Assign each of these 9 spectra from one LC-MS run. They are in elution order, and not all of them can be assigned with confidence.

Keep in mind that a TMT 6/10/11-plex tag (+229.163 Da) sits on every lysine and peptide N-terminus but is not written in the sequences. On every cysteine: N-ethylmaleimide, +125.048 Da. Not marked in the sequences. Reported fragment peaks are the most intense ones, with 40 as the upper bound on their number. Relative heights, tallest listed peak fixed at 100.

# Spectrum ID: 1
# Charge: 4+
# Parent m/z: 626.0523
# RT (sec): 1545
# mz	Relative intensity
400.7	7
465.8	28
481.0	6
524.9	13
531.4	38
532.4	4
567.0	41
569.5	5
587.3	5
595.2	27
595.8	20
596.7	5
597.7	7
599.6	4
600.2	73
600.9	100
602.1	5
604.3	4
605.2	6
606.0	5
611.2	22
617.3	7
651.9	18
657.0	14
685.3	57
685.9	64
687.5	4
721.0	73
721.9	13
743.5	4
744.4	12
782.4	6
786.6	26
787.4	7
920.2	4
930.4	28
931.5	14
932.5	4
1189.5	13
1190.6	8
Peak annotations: 400.7 -> y12+++, 465.8 -> b6++, 481.0 -> y15+++, 524.9 -> y16+++, 531.4 -> b7++, 567.0 -> b8++, 600.2 -> y12++, 617.3 -> y6, 651.9 -> b10++, 657.0 -> y13++, 685.3 -> y14++, 687.5 -> b4, 721.0 -> y15++, 744.4 -> b5, 786.6 -> y16++, 930.4 -> b6, 931.5 -> b6 isotope, 1189.5 -> b9, 1190.6 -> b9 isotope
Peptide call: GTCAGWMAGIPGHPGHNGTP[Oxidation]GR, less likely; or GTCAGWMAGIP[Oxidation]GHPGHNGTPGR, less likely; or GTCAGWMAGIPGHP[Oxidation]GHNGTPGR, less likely
Precursor neutral mass: 2500.180 Da

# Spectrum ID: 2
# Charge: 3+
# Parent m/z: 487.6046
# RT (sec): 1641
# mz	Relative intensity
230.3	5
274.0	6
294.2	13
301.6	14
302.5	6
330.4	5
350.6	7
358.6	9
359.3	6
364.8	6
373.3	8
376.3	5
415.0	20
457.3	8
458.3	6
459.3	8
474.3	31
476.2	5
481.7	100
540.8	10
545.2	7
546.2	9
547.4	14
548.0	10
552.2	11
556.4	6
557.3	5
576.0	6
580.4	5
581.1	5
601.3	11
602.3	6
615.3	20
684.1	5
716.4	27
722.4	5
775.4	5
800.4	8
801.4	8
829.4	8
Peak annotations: nothing assigned
Peptide call: none found
Precursor neutral mass: 1459.792 Da

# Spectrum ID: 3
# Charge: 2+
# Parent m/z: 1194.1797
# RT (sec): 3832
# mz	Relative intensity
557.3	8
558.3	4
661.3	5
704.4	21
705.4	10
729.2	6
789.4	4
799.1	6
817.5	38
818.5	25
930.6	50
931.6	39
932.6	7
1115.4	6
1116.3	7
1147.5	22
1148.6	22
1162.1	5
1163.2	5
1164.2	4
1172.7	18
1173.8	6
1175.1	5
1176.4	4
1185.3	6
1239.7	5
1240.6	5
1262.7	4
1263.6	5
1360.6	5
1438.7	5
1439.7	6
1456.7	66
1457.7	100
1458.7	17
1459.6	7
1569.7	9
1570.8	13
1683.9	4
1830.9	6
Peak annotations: 557.3 -> b3, 661.3 -> y7, 704.4 -> b4, 705.4 -> b4 isotope, 789.4 -> a5, 799.1 -> b10++, 817.5 -> b5, 818.5 -> b5 isotope, 930.6 -> b6, 1147.5 -> y9, 1239.7 -> b9, 1262.7 -> y10, 1438.7 -> y12-H2O, 1439.7 -> y12-NH3, 1456.7 -> y12, 1569.7 -> y13
Peptide call: VVEFLLPPDKESAPSSGR at M+1, highly likely
Matched intensity: 48%; Bonds covered: 8 of 17; Precursor neutral mass: 2386.345 Da (M+1 peak); Residues whose order the peaks leave open: V1-E3, S12-R18

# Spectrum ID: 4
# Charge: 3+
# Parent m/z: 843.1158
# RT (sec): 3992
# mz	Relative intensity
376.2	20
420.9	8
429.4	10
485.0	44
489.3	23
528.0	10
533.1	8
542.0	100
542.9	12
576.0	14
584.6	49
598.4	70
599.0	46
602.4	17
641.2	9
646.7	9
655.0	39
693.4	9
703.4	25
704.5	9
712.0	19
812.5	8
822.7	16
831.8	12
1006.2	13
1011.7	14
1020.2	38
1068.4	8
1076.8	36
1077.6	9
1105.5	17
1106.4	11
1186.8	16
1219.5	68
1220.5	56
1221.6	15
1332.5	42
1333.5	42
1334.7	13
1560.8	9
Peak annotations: 376.2 -> y1, 420.9 -> b6++, 485.0 -> b7++, 489.3 -> y2, 542.0 -> b8++, 598.4 -> b9++, 602.4 -> b4, 655.0 -> b10++, 693.4 -> y4, 703.4 -> b5, 704.5 -> b5 isotope, 712.0 -> b11++, 812.5 -> a6, 1020.2 -> y15++ or b16++, 1068.4 -> b17-NH3++, 1076.8 -> b17++, 1105.5 -> y7, 1106.4 -> y7 isotope, 1219.5 -> y8, 1220.5 -> y8 isotope, 1332.5 -> y9, 1333.5 -> y9 isotope
Peptide call: GAMITHQNIIND[Dehydrated]CSGFIK, more likely than not; or GAMITHQNIINDCS[Dehydrated]GFIK, less likely
Precursor neutral mass: 2526.326 Da

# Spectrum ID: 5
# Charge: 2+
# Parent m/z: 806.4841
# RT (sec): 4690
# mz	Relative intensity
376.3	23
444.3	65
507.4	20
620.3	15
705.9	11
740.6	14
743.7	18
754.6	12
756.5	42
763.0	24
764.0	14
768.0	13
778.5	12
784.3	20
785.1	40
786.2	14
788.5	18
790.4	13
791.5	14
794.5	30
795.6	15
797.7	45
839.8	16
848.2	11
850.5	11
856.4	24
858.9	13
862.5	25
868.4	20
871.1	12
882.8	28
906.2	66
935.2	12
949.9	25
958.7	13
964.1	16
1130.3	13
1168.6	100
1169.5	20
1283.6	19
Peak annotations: 376.3 -> y1, 444.3 -> b2, 756.5 -> y5, 797.7 -> precursor-H2O++, 856.4 -> b5, 1168.6 -> y8, 1169.5 -> y8 isotope, 1283.6 -> y9
Peptide call: VN[Deamidated]CLAPGLIK, highly likely
Mass error: +4.0 ppm; Matched intensity: 36%; Bonds covered: 4 of 9; Precursor neutral mass: 1610.954 Da; Residues whose order the peaks leave open: C3-A5, P6-I9

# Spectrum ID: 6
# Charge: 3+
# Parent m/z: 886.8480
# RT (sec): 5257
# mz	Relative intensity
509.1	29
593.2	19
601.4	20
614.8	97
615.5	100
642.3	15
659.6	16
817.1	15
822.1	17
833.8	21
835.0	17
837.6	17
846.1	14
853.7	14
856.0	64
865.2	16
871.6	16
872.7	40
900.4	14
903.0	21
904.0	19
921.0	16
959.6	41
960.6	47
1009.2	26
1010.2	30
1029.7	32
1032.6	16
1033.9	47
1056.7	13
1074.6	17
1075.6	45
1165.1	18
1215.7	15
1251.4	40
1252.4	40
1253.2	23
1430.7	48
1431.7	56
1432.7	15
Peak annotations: nothing assigned
Peptide call: no reliable match
Precursor neutral mass: 2657.522 Da

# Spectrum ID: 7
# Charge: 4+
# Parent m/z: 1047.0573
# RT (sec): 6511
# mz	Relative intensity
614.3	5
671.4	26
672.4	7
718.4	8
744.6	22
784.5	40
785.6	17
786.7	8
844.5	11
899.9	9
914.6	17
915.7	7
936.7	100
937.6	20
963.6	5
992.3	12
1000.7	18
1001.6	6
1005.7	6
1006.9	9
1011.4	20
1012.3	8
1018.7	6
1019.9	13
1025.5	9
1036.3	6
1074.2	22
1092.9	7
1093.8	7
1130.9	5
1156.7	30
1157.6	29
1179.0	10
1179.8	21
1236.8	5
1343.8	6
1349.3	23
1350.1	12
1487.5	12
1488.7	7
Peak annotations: 614.3 -> b8++, 718.4 -> b4, 744.6 -> b10++, 844.5 -> y11++ or y3-NH3, 899.9 -> y20+++, 914.6 -> b13++ or y4-H2O, 936.7 -> y13++, 1000.7 -> y14++, 1019.9 -> b15++, 1074.2 -> y15++, 1092.9 -> b16++, 1130.9 -> y16++, 1179.0 -> y17++, 1349.3 -> y20++, 1487.5 -> b10, 1488.7 -> b10 isotope
Peptide call: FILDGWHEMEPENPLFQPSPSMNNLVAQKK at M+1, more likely than not; or FILDGWHEMEPEN[Deamidated]PLFQPSPSMNNLVAQKK, less likely
Precursor neutral mass: 4184.200 Da (M+1 peak)

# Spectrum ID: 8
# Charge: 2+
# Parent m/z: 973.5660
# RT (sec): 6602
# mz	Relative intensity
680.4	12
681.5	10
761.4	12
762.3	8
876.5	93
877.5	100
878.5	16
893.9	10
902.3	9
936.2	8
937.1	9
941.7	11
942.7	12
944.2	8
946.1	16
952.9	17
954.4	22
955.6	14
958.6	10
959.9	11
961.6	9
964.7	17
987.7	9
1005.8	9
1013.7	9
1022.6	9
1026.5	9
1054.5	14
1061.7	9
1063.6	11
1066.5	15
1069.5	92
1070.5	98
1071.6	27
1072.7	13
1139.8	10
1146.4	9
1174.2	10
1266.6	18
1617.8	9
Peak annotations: 680.4 -> y6, 876.5 -> y8, 964.7 -> precursor-H2O++, 1070.5 -> b7, 1071.6 -> b7 isotope, 1266.6 -> b9, 1617.8 -> y14
Peptide call: VN[Deamidated]GCLLDPVPPVLVR, less likely; or VNGCLLDPVPPVLVR at M+1, less likely; or VVNNKGDFRWPR, less likely
Precursor neutral mass: 1945.117 Da

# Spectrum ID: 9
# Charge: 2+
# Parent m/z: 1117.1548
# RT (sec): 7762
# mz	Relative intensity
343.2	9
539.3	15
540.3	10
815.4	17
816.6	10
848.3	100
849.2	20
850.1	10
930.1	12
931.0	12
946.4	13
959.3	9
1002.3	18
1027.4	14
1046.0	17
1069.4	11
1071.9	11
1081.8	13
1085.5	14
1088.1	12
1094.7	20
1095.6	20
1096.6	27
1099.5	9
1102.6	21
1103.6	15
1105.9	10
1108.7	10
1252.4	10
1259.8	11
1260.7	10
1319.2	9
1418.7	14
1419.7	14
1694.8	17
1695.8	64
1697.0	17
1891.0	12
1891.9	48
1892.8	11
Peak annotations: 343.2 -> b1, 539.3 -> b3, 815.4 -> y4, 816.6 -> y4 isotope, 848.3 -> y12++, 1103.6 -> b8, 1259.8 -> y8, 1260.7 -> y8 isotope, 1418.7 -> b11, 1419.7 -> b11 isotope, 1694.8 -> y12, 1891.0 -> y14
Peptide call: LPVPPLQQ[Deamidated]SLDYYLK, about even
Precursor neutral mass: 2232.295 Da

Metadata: The biological material was derived from Mus musculus. Digestion enzyme: trypsin. The fragmentation method was CID, and the measurements were made on LTQ Orbitrap Velos. MS2 resolution: low (0.5 m/z tolerance).